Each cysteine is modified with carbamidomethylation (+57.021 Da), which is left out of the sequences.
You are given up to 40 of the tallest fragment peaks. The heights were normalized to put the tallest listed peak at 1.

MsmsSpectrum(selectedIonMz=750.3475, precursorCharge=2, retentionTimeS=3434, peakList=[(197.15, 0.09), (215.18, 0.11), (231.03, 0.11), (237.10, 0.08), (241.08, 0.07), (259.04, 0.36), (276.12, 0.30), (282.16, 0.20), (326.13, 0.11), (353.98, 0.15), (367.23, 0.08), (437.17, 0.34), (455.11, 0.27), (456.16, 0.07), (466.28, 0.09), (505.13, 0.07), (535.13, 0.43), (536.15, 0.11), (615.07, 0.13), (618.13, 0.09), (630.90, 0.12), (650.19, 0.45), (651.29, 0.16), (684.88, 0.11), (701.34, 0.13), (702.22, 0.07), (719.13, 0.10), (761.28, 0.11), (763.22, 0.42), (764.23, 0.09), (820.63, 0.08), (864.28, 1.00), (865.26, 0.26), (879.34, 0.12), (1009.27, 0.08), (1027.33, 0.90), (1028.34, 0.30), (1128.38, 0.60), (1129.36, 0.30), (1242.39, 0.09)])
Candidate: EELTYTIDGSDTR 99%
PTMs: none; Elemental formula: C62H98N16O27; Calculated mass: 1498.6787 Da; Intensity explained: 76%; Bond coverage: 8 of 12; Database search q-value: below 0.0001; From protein: Ribonuclease R (rnr, D6GTG6); Protein positions: 250-262; Neutral mass: 1498.680 Da
Interpreted peaks:
y8: 864.28
y9: 1027.33
y10: 1128.38
y6: 650.19
y5: 535.13
y7: 763.22
b2: 259.04
y2: 276.12
y10 iso1: 1129.36
y9 iso1: 1028.34
b4-H2O: 455.11
y8 iso1: 865.26
y6 iso1: 651.29
b3-H2O: 353.98
a2: 231.03
y5 iso1: 536.15
b6-H2O: 719.13
y7 iso1: 764.23
b5-H2O: 618.13
y9-H2O: 1009.27
b2-H2O: 241.08
y9-H2O++: 505.13
b4-H2O iso1: 456.16

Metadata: The sample under study is from Filifactor alocis. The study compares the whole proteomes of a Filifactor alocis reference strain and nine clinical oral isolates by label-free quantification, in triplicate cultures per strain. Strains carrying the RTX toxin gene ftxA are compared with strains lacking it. Conditions of this sample: material: cells; medium: fastidious anaerobe agar; time: 3 days; extract: tryptic digest (PreOmics iST). Digestion of the proteins employed trypsin. Acquisition details: instrument Orbitrap Fusion, fragmentation HCD. Fragments were measured at unit resolution, so match them within 0.5 m/z.